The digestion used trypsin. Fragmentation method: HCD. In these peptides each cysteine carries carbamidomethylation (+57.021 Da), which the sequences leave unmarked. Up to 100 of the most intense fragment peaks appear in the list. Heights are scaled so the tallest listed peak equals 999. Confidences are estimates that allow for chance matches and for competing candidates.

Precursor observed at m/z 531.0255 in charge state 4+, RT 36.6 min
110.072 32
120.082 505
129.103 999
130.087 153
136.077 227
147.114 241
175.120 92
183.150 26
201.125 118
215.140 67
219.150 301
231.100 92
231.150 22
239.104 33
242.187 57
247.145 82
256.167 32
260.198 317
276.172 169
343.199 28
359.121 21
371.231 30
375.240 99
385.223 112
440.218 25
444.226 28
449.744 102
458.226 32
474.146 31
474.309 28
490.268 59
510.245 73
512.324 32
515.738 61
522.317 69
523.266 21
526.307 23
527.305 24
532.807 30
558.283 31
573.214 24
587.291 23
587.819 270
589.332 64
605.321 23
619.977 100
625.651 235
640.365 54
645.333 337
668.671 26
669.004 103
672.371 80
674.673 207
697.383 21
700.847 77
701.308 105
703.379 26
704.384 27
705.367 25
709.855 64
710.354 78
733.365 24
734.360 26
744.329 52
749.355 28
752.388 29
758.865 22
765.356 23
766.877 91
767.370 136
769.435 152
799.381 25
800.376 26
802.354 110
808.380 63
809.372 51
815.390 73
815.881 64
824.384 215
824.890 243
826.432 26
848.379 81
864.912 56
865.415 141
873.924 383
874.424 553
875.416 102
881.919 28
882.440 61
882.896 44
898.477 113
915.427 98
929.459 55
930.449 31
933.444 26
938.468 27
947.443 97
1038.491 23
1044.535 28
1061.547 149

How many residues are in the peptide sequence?
Number of residues: 17.

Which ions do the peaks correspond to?
147.114: y1 | 260.198: y2 | 526.307: y4 | 769.435: y6 | 385.223: y6++ | 898.477: y7 | 449.744: y7++ | 1061.547: y8 | 587.819: y9++ | 645.333: y10++ | 709.855: y11++ | 766.877: y12++ | 824.384: y13++ | 873.924: y14++ | 625.651: y15+++ | 674.673: y16+++ | 247.145: b2 | 375.240: b3 | 474.309: b4 | 589.332: b5 | 703.379: b6 | 947.443: b8 | 129.103: y1-H2O | 130.087: y1-NH3 | 242.187: y2-H2O | 371.231: y3-H2O | 700.847: y11-H2O++ | 815.881: y13-NH3++ | 864.912: y14-H2O++ | 865.415: y14-NH3++ | 929.459: y15-NH3++ | 815.390: b7-NH3 | 219.150: a2 | 276.172: int FK | 343.199: int KVD | 359.121: int DNE | 474.146: int DNED | 490.268: int FKVD | 510.245: int ESRH | 110.072: imm. H | 120.082: imm. F | 136.077: imm. Y | 710.354: y11++ iso1 | 824.890: y13++ iso1 | 874.424: y14++ iso1

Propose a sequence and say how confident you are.
VFKVDNEDIYESRHEIK [0.99]

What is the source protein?
Tyrosine-protein kinase FRK (FRK, P42685), residues 378 to 394.

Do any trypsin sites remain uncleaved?
Number missed: 2, directly after K3 and R13.

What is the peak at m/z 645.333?
Assignment for m/z 645.333: y10++, i.e. the last 10 residues (DIYESRHEIK), charge 2+.

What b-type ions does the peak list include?
b2, b3, b4, b5, b6 and b8.